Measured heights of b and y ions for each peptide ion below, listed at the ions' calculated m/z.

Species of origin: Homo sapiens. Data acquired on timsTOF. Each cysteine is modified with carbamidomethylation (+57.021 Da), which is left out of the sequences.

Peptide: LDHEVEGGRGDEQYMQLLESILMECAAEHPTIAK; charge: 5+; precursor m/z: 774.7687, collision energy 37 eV
• MZ=362.169|INT=5322 [b(6)(2+)]
• MZ=366.177|INT=5761 [b(3)]
• MZ=432.282|INT=2561 [y(4)]
• MZ=495.220|INT=3940 [b(4)]
• MZ=497.241|INT=4975 [b(9)(2+)]
• MZ=529.334|INT=4531 [y(5)]
• MZ=594.288|INT=3398 [b(5)]
• MZ=613.795|INT=3054 [y(11)(2+)]
• MZ=647.787|INT=3940 [b(12)(2+)]
• MZ=666.393|INT=1970 [y(6)]
• MZ=679.316|INT=5073 [y(12)(2+)]
• MZ=711.816|INT=7485 [b(13)(2+)]
• MZ=735.858|INT=8866 [y(13)(2+)]
• MZ=780.352|INT=3794 [b(7)]
• MZ=792.400|INT=4926 [y(14)(2+)]
• MZ=793.348|INT=5566 [b(14)(2+)]
• MZ=795.436|INT=2661 [y(7)]
• MZ=835.916|INT=2610 [y(15)(2+)]
• MZ=858.868|INT=4235 [b(15)(2+)]
• MZ=866.473|INT=1921 [y(8)]
• MZ=900.437|INT=9999 [y(16)(2+)]
• MZ=922.897|INT=4138 [b(16)(2+)]
• MZ=937.510|INT=5468 [y(9)]
• MZ=956.979|INT=4729 [y(17)(2+)]
• MZ=979.439|INT=3300 [b(17)(2+)]
• MZ=1013.521|INT=2561 [y(18)(2+)]
• MZ=1050.496|INT=3498 [b(10)]
• MZ=1097.541|INT=2315 [y(10)]
• MZ=1100.502|INT=4826 [b(19)(2+)]
• MZ=1226.583|INT=2069 [y(11)]
• MZ=1322.623|INT=2905 [b(23)(2+)]

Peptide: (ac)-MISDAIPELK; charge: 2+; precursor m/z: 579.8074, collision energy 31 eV
• MZ=287.142|INT=5024 [b(2)]
• MZ=374.174|INT=9999 [b(3)]
• MZ=486.292|INT=8915 [y(4)]
• MZ=489.201|INT=3398 [b(4)]
• MZ=560.238|INT=6454 [b(5)]
• MZ=599.376|INT=5170 [y(5)]
• MZ=670.413|INT=2315 [y(6)]
• MZ=673.323|INT=1970 [b(6)]
• MZ=785.440|INT=3349 [y(7)]
• MZ=872.472|INT=4089 [y(8)]
• MZ=899.418|INT=3103 [b(8)]
• MZ=985.556|INT=1723 [y(9)]

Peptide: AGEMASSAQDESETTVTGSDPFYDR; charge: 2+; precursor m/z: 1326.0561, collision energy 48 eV
• MZ=290.146|INT=1743 [y(2)]
• MZ=389.149|INT=7065 [b(4)]
• MZ=453.209|INT=8988 [y(3)]
• MZ=697.330|INT=3027 [y(5)]
• MZ=812.357|INT=9999 [y(6)]
• MZ=956.411|INT=5414 [y(8)]
• MZ=1057.458|INT=4404 [y(9)]
• MZ=1156.527|INT=9355 [y(10)]

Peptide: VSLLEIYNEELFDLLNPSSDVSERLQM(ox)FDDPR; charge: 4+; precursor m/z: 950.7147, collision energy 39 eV
• MZ=387.199|INT=3432 [y(3)]
• MZ=597.290|INT=3134 [y(9)(2+)]
• MZ=812.375|INT=2462 [y(13)(2+)]
• MZ=932.509|INT=9999 [b(8)]
• MZ=1061.497|INT=2462 [y(18)(2+)]
• MZ=1175.553|INT=2761 [y(20)(2+)]
• MZ=1190.594|INT=6865 [b(10)]
• MZ=1193.573|INT=5893 [y(9)]
• MZ=1305.629|INT=4030 [y(22)(2+)]
• MZ=1370.150|INT=2761 [y(23)(2+)]
• MZ=1409.648|INT=2462 [y(11)]
• MZ=1434.672|INT=6196 [y(24)(2+)]

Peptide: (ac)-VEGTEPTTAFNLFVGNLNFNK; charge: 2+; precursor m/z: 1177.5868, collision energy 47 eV
• MZ=261.156|INT=7402 [y(2)]
• MZ=328.150|INT=7597 [b(3)]
• MZ=408.224|INT=4614 [y(3)]
• MZ=522.267|INT=8651 [y(4)]
• MZ=558.241|INT=8651 [b(5)]
• MZ=635.351|INT=5961 [y(5)]
• MZ=756.341|INT=4423 [b(7)]
• MZ=806.416|INT=5478 [y(7)]
• MZ=928.426|INT=2981 [b(9)]
• MZ=1052.552|INT=3269 [y(9)]
• MZ=1165.636|INT=9037 [y(10)]
• MZ=1189.537|INT=2595 [b(11)]
• MZ=1279.679|INT=4519 [y(11)]
• MZ=1302.621|INT=7597 [b(12)]
• MZ=1426.748|INT=4038 [y(12)]
• MZ=1449.690|INT=9999 [b(13)]

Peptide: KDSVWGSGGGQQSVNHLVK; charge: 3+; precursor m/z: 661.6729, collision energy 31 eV
• MZ=244.129|INT=8769 [b(2)]
• MZ=355.221|INT=6884 [y(6)(2+)]
• MZ=430.230|INT=4672 [b(4)]
• MZ=496.324|INT=4099 [y(4)]
• MZ=530.246|INT=9999 [b(11)(2+)]
• MZ=555.307|INT=8686 [y(10)(2+)]
• MZ=610.367|INT=5981 [y(5)]
• MZ=616.309|INT=4179 [b(5)]
• MZ=684.355|INT=3195 [y(14)(2+)]
• MZ=760.362|INT=3769 [b(7)]
• MZ=777.395|INT=6313 [y(15)(2+)]
• MZ=796.468|INT=3442 [y(7)]
• MZ=817.384|INT=8031 [b(8)]
• MZ=870.445|INT=8935 [y(17)(2+)]
• MZ=924.526|INT=5410 [y(8)]
• MZ=1059.485|INT=3935 [b(11)]
• MZ=1223.649|INT=2868 [y(12)]

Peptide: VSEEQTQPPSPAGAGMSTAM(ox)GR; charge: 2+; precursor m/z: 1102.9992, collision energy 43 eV
• MZ=445.193|INT=3855 [b(4)]
• MZ=450.213|INT=5663 [y(4)]
• MZ=573.251|INT=9999 [b(5)]
• MZ=674.299|INT=5663 [b(6)]
• MZ=802.358|INT=2890 [b(7)]
• MZ=826.355|INT=3374 [y(8)]
• MZ=899.411|INT=2108 [b(8)]
• MZ=954.413|INT=3796 [y(10)]
• MZ=1083.495|INT=6747 [b(10)]
• MZ=1122.503|INT=3977 [y(12)]
• MZ=1306.588|INT=4277 [y(14)]
• MZ=1403.641|INT=3493 [y(15)]

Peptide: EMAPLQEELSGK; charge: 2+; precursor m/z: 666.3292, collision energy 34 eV
• MZ=332.127|INT=6274 [b(3)]
• MZ=404.250|INT=9999 [y(4)]
• MZ=533.293|INT=4043 [y(5)]
• MZ=662.336|INT=7236 [y(6)]
• MZ=790.394|INT=5000 [y(7)]
• MZ=903.478|INT=5746 [y(8)]
• MZ=1000.531|INT=9149 [y(9)]
• MZ=1071.568|INT=4148 [y(10)]

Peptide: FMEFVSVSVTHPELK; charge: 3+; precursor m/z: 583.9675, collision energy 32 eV
• MZ=260.197|INT=3361 [y(2)]
• MZ=279.116|INT=3540 [b(2)]
• MZ=362.703|INT=5175 [y(6)(2+)]
• MZ=389.239|INT=3230 [y(3)]
• MZ=408.159|INT=2434 [b(3)]
• MZ=486.292|INT=2478 [y(4)]
• MZ=505.287|INT=5927 [y(9)(2+)]
• MZ=548.803|INT=6196 [y(10)(2+)]
• MZ=555.227|INT=2654 [b(4)]
• MZ=598.338|INT=3584 [y(11)(2+)]
• MZ=623.351|INT=1681 [y(5)]
• MZ=654.296|INT=2212 [b(5)]
• MZ=671.872|INT=4248 [y(12)(2+)]
• MZ=681.332|INT=3098 [b(12)(2+)]
• MZ=724.399|INT=2654 [y(6)]
• MZ=736.393|INT=3054 [y(13)(2+)]
• MZ=801.913|INT=6015 [y(14)(2+)]
• MZ=802.395|INT=1504 [b(14)(2+)]
• MZ=823.467|INT=2876 [y(7)]
• MZ=910.499|INT=9999 [y(8)]
• MZ=1009.568|INT=3008 [y(9)]
• MZ=1096.600|INT=2035 [y(10)]
• MZ=1195.668|INT=1726 [y(11)]

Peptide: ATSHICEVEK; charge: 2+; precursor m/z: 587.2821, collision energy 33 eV
• MZ=276.155|INT=8935 [y(2)]
• MZ=375.224|INT=6171 [y(3)]
• MZ=397.183|INT=9999 [b(4)]
• MZ=510.267|INT=7338 [b(5)]
• MZ=664.297|INT=3298 [y(5)]
• MZ=670.298|INT=6703 [b(6)]
• MZ=777.381|INT=9574 [y(6)]
• MZ=799.340|INT=4892 [b(7)]
• MZ=898.409|INT=5532 [b(8)]
• MZ=914.440|INT=3935 [y(7)]
• MZ=1001.472|INT=3830 [y(8)]
• MZ=1027.451|INT=4680 [b(9)]

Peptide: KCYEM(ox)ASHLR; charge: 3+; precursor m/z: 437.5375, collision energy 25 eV
• MZ=288.203|INT=9853 [y(2)]
• MZ=291.123|INT=9999 [b(4)(2+)]
• MZ=364.641|INT=8041 [b(5)(2+)]
• MZ=425.262|INT=3984 [y(3)]
• MZ=512.294|INT=5654 [y(4)]
• MZ=581.239|INT=4274 [b(4)]
• MZ=583.331|INT=3623 [y(5)]
• MZ=591.755|INT=4709 [y(9)(2+)]
• MZ=728.274|INT=6664 [b(5)]
• MZ=859.409|INT=3479 [y(7)]

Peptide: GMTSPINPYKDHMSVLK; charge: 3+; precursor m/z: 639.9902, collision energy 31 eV
• MZ=290.117|INT=8827 [b(3)]
• MZ=446.297|INT=4689 [y(4)]
• MZ=479.263|INT=9242 [y(8)(2+)]
• MZ=609.321|INT=7655 [y(10)(2+)]
• MZ=666.342|INT=7172 [y(11)(2+)]
• MZ=701.329|INT=5449 [b(7)]
• MZ=722.884|INT=3862 [y(12)(2+)]
• MZ=771.411|INT=9999 [y(13)(2+)]
• MZ=780.353|INT=7172 [b(14)(2+)]
• MZ=814.927|INT=4965 [y(14)(2+)]
• MZ=865.451|INT=6342 [y(15)(2+)]
• MZ=886.429|INT=3862 [b(16)(2+)]
• MZ=957.519|INT=6552 [y(8)]
• MZ=1217.635|INT=5312 [y(10)]
• MZ=1331.678|INT=2413 [y(11)]
• MZ=1541.814|INT=2895 [y(13)]

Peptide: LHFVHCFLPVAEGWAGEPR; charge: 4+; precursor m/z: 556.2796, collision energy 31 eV
• MZ=251.150|INT=6450 [b(2)]
• MZ=397.692|INT=5000 [b(6)(2+)]
• MZ=458.236|INT=9999 [y(4)]
• MZ=527.768|INT=8949 [b(8)(2+)]
• MZ=529.273|INT=8305 [y(5)]
• MZ=772.374|INT=2983 [y(7)]
• MZ=794.377|INT=5244 [b(6)]
• MZ=941.445|INT=2822 [b(7)]
• MZ=972.453|INT=3386 [y(9)]
• MZ=1054.529|INT=8388 [b(8)]

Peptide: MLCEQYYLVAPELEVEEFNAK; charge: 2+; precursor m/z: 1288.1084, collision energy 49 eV
• MZ=825.327|INT=5234 [b(6)]
• MZ=988.390|INT=3257 [b(7)]
• MZ=1200.543|INT=7558 [b(9)]
• MZ=1271.580|INT=9999 [b(10)]
• MZ=1304.637|INT=5815 [y(11)]
• MZ=1375.674|INT=3603 [y(12)]
• MZ=1474.742|INT=8139 [y(13)]